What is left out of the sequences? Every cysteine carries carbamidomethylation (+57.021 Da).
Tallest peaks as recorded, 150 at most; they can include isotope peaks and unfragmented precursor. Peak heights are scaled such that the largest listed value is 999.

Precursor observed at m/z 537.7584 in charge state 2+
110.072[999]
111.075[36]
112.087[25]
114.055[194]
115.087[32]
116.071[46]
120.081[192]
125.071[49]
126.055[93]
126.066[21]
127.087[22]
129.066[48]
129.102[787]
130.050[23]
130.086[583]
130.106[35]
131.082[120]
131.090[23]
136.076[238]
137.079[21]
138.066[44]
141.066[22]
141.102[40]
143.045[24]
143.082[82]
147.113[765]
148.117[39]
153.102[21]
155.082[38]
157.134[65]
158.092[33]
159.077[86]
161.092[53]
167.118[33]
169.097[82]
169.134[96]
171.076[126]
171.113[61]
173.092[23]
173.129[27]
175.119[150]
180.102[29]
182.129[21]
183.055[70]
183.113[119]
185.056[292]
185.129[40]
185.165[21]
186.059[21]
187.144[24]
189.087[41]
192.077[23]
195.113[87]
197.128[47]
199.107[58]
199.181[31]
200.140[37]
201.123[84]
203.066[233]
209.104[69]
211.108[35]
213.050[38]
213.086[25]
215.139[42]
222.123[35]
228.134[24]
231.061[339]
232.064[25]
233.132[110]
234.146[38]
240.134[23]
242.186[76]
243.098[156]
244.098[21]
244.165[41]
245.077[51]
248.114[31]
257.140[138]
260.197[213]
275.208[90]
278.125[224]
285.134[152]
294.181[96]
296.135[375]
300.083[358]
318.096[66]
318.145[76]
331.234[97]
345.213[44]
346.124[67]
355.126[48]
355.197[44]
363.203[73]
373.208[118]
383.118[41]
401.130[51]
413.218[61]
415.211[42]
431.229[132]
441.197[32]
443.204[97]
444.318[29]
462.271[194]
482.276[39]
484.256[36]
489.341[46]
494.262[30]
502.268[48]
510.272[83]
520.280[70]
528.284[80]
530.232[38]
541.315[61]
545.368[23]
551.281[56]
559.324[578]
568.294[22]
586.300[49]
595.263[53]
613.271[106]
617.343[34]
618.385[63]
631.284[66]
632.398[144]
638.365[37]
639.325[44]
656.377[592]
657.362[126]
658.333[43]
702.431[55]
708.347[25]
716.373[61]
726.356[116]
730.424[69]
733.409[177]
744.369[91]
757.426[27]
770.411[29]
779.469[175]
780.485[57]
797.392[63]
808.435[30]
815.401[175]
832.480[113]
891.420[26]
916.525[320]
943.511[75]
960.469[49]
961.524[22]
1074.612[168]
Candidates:
#1 DDSTPPPAFK, probability 99%
PTMs: none; Monoisotopic mass: 1073.5029 Da; Precursor error: -0.6 ppm; Share of listed intensity explained: 34%; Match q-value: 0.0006; Residues whose order the peaks leave open: P7-A8
What each peak is:
ion	m/z
imm(F)	120.081
y1-H2O	129.102
y1-NH3	130.086
y1-H2O isotope	130.106
y1-NH3 isotope	131.090
y1	147.113
y1 isotope	148.117
a2	203.066
b2-H2O	213.050
b2	231.061
b2 isotope	232.064
y2	294.181
b3-H2O	300.083
b3	318.096
int PPPA	363.203
b4-H2O	401.130
int PPAF	413.218
y4	462.271
int PPPAF	510.272
y5	559.324
y6	656.377
y7	757.426

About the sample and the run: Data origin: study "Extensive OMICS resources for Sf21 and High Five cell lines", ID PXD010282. The study covers Spodoptera frugiperda and Trichoplusia ni. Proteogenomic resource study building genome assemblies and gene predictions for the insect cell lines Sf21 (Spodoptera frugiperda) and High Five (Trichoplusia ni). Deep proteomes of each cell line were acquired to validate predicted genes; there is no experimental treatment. Conditions of this sample: strain: Sf21; material: cells; extract: tryptic peptides, high pH reversed-phase prefractionated; method: MaxQuant Andromeda peak list, HCD FTMS. For digestion, trypsin was used. Multiply charged fragments may be listed at their singly charged m/z, since the data were charge-deconvoluted.